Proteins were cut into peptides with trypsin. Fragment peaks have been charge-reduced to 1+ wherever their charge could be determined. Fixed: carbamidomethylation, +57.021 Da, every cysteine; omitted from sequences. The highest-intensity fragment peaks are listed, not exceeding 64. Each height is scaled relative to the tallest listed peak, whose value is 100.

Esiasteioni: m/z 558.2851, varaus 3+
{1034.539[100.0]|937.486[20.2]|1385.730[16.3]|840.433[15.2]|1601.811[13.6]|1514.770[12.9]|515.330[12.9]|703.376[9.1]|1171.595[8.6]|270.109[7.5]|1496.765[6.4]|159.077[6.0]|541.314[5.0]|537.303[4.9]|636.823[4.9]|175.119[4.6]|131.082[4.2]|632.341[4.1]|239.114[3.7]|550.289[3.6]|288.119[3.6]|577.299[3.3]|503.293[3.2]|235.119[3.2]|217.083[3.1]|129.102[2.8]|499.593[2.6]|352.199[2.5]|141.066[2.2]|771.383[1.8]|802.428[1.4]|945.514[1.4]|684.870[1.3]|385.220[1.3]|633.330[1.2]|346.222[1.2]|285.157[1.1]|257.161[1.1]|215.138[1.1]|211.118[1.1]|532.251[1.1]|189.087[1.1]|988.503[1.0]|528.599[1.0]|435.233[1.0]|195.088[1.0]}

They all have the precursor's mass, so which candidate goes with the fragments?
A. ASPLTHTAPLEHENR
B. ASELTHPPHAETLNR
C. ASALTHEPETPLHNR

B, which is ASELTHPPHAETLNR. b and y ions with a match: 4 for A, 14 for B and 4 for C.

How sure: almost certain
Peak labels:
175.119 y1+
503.293 y4+
632.341 y5+
703.376 y6+
840.433 y7+
937.486 y8+
1034.539 y9+
1171.595 y10+
636.823 y11++
1385.730 y12+
1514.770 y13+
1601.811 y14+
159.077 b2+
288.119 b3+
385.220 y3-NH3+
577.299 y10-H2O++
1496.765 y13-H2O+
141.066 b2-H2O+
270.109 b3-H2O+
131.082 a2+
189.087 internal-SE-CO
211.118 internal-TH-CO
215.138 internal-LT
217.083 internal-SE
235.119 internal-HP
239.114 internal-TH
352.199 internal-LTH
532.251 internal-PPHAE